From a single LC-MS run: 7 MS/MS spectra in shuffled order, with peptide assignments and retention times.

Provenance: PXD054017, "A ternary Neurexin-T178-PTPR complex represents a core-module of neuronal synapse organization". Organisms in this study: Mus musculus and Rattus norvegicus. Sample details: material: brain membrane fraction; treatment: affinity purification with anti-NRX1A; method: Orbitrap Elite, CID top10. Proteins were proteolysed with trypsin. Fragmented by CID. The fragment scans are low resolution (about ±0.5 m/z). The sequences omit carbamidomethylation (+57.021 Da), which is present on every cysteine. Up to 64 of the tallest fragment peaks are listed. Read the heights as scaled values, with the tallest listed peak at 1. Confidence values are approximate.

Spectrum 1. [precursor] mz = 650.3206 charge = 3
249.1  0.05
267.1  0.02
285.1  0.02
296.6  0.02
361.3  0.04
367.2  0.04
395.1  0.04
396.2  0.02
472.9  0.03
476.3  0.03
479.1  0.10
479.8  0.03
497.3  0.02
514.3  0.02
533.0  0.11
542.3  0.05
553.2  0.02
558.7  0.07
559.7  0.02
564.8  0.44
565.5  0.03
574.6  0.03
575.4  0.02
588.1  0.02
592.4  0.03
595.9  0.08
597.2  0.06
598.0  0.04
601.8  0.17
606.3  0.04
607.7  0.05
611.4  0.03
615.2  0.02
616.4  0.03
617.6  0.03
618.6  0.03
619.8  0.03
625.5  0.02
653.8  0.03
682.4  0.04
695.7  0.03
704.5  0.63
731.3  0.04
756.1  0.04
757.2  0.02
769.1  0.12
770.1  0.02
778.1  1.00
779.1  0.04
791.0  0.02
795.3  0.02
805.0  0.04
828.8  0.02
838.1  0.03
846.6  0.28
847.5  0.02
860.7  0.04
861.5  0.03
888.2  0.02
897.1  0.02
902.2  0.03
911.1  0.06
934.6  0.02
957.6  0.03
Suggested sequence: GAEHFTIELTEENFRR
Reliability: 0.99
Marked peaks:
395.1 b4
533.0 y8²⁺
542.3 b5
564.8 y13³⁺
592.4 y4
601.8 y14-H2O³⁺
653.8 y10²⁺
704.5 y11²⁺
769.1 y12-H2O²⁺
778.1 y12²⁺
846.6 y13²⁺
911.1 y14²⁺
RT: 52.8 min

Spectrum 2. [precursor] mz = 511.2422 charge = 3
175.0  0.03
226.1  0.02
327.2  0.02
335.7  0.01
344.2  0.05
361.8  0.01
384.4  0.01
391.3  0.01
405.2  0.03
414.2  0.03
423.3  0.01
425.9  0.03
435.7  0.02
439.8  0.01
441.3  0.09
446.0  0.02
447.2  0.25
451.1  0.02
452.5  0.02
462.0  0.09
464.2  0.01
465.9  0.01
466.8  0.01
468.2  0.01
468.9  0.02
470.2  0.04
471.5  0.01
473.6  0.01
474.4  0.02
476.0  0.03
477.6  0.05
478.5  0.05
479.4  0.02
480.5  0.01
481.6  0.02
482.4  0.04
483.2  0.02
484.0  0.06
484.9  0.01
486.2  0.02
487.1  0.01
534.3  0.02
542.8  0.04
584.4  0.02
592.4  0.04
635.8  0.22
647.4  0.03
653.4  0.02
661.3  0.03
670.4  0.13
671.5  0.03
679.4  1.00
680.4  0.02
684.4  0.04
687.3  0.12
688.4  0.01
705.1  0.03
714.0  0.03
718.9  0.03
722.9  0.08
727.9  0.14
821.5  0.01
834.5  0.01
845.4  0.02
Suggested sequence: SSSSVHLM(+15.99)PQSNNK
Reliability: 0.99
Marked peaks:
175.0 b2
344.2 y6²⁺
447.2 y12-H2O³⁺
462.0 y4
474.4 y8²⁺
542.8 y9²⁺
592.4 y10²⁺
635.8 y11²⁺
670.4 y12-H2O²⁺ or y6-NH3
679.4 y12²⁺
687.3 y6
688.4 y6 13C
722.9 y13²⁺
RT: 21.1 min

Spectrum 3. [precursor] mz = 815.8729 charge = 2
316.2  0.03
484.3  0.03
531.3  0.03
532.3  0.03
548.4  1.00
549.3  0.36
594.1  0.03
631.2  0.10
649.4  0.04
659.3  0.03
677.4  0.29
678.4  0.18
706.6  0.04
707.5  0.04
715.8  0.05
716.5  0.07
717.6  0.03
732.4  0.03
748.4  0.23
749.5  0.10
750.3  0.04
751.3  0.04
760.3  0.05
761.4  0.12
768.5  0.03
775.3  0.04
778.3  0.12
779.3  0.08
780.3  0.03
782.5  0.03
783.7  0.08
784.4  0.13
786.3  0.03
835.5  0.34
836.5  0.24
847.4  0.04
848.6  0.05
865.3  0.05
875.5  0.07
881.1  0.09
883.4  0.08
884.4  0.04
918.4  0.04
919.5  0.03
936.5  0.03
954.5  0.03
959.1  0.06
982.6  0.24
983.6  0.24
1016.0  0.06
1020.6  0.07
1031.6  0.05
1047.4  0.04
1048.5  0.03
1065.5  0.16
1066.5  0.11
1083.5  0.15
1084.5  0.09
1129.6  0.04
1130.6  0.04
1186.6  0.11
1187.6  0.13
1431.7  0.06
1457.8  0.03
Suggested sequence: SIDEGM(+15.99)FSAEPYLR
Reliability: 0.99
Marked peaks:
316.2 b3
484.3 b5-H2O
531.3 y4-NH3
548.4 y4
549.3 y4 13C
631.2 b6-H2O
659.3 y5-H2O
677.4 y5
748.4 y6
749.5 y6 13C
778.3 b7-H2O
835.5 y7
865.3 b8-H2O
883.4 b8
884.4 b8 13C
936.5 b9-H2O
954.5 b9
982.6 y8
1065.5 b10-H2O
1066.5 b10-H2O 13C
1083.5 b10
1084.5 b10 13C
1129.6 y9
1186.6 y10
RT: 54.8 min

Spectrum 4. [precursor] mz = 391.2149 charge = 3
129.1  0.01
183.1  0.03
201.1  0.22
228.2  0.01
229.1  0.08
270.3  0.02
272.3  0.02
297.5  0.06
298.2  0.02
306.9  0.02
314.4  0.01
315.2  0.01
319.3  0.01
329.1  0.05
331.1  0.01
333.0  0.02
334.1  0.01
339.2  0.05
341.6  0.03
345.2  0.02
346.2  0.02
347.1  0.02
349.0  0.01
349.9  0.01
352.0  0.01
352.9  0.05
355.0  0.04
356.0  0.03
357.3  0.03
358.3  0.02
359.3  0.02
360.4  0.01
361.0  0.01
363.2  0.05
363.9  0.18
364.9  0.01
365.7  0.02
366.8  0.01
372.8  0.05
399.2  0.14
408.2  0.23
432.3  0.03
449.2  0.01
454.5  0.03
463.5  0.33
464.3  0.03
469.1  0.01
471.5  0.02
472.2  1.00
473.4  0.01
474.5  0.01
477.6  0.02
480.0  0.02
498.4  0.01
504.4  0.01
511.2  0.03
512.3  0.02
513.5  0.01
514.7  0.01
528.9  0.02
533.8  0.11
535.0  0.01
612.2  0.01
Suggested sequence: DLQASPKPTSK
Reliability: 0.99
Marked peaks:
201.1 a2
229.1 b2
339.2 b3-H2O
357.3 b3
363.9 y7-H2O²⁺
372.8 y7²⁺
399.2 y8-H2O²⁺
408.2 y8²⁺
432.3 y4
463.5 y9-H2O²⁺
472.2 y9²⁺
528.9 y10²⁺
RT: 19.3 min

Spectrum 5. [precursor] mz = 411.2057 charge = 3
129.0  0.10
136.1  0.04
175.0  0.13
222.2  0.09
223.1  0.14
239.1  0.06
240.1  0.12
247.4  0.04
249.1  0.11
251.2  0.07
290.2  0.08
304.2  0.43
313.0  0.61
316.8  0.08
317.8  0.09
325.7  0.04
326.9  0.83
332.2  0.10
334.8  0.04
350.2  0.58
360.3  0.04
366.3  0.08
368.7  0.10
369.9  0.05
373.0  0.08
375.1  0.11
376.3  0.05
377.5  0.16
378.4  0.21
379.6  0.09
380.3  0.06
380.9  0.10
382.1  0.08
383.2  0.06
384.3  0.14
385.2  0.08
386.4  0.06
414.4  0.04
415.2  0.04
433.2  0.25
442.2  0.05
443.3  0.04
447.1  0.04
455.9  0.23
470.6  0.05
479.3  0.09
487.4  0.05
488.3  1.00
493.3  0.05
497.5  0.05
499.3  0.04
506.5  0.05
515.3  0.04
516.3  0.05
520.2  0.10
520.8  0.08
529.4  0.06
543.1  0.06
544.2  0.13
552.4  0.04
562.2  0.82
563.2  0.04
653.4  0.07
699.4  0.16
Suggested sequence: QKYLHEEER
Reliability: 0.99
Marked peaks:
129.0 b2²⁺
136.1 imm. Y
175.0 y1
240.1 b2-NH3
304.2 y2
326.9 b5-H2O²⁺
350.2 y5²⁺
368.7 y8³⁺
433.2 y3
455.9 b7-H2O²⁺
479.3 y7-H2O²⁺
488.3 y7²⁺
515.3 b4-H2O
552.4 y8²⁺
562.2 y4
563.2 y4 13C
699.4 y5
RT: 18.2 min

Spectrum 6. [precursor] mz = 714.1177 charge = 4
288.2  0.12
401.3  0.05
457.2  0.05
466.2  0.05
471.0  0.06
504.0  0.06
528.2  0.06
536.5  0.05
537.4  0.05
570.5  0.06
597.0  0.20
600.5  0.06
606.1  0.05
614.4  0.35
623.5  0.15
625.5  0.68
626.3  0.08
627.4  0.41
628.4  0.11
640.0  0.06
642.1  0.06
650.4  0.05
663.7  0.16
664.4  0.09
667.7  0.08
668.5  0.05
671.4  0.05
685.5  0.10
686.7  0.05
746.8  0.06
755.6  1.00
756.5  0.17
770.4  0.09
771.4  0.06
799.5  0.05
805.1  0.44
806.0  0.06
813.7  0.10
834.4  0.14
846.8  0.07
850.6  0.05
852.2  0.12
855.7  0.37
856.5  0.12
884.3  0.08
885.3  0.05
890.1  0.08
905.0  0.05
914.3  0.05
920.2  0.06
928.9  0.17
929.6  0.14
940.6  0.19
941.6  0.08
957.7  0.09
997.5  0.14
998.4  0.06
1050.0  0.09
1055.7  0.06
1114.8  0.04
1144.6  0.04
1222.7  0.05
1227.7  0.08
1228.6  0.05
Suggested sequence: DALDKQYYFTVLFGHDGQKPLELR
Reliability: 0.99
Marked peaks:
288.2 y2
597.0 y10²⁺
623.5 b10²⁺
625.5 y11²⁺
627.4 y5
628.4 y5 13C
671.4 b6
755.6 y13²⁺ or y6
805.1 y14²⁺
834.4 b7
852.2 y21³⁺
855.7 y15²⁺
928.9 y16²⁺
940.6 y8
941.6 y8 13C
957.7 b16²⁺
997.5 b8
998.4 b8 13C
1050.0 b18²⁺
1055.7 y9
1144.6 b9
1227.7 b10-H2O
RT: 71.0 min

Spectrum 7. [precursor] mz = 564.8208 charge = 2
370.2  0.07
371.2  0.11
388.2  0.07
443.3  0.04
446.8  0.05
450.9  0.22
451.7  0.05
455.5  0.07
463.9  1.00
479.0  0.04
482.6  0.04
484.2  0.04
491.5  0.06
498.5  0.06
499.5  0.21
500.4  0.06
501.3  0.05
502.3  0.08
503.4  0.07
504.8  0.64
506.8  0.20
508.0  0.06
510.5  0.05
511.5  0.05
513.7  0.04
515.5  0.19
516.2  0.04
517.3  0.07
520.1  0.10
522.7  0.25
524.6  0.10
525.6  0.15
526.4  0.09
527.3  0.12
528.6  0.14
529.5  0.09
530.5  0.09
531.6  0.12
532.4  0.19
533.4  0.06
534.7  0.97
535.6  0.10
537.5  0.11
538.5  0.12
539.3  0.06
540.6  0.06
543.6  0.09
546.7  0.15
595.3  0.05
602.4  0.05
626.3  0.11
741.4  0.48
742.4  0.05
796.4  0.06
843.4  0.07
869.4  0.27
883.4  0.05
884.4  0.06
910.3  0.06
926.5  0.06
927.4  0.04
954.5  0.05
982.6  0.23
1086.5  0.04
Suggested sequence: LRQEVDQLK
Reliability: 0.99
Marked peaks:
371.2 y3-NH3 or b6²⁺
388.2 y3
527.3 b4
602.4 y5
626.3 b5
741.4 b6
742.4 b6 13C
869.4 b7
954.5 a8
982.6 b8
RT: 26.3 min